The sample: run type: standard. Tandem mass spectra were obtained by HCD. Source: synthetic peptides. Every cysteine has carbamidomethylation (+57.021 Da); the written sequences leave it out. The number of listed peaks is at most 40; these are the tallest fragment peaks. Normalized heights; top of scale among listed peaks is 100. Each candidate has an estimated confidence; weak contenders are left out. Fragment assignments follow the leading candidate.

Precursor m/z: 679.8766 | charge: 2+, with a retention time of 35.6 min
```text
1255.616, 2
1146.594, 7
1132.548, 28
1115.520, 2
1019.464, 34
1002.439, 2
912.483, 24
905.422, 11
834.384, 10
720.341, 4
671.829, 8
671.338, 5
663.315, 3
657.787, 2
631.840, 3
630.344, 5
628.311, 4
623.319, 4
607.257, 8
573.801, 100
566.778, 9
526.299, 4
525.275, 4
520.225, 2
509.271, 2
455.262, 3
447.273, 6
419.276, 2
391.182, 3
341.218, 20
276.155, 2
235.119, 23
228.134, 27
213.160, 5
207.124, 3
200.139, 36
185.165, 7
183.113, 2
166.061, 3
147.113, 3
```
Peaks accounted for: 147.113 y1 | 912.483 y8 | 525.275 y9++ | 1146.594 y10 | 573.801 y10++ | 630.344 y11++ | 213.160 b2 | 447.273 b4 | 200.139 y2-H2O | 185.165 a2 | 419.276 a4
Candidate sequences: {"VLPHPSFVYTAK": 0.90}
Modifications: none; Monoisotopic mass: 1357.7394 Da; Cleavages seen: 5 of 11
Probably mixed in: NLLNANLSEDEK, 2+, precursor 680.34. Ions: 228.134 b2 | 276.155 y2 | 341.218 b3 | 391.182 y3 | 455.262 b4 | 520.225 y4 | 526.299 b5 | 607.257 y5 | 720.341 y6 | 834.384 y7 | 905.422 y8 | 1019.464 y9 | 1132.548 y10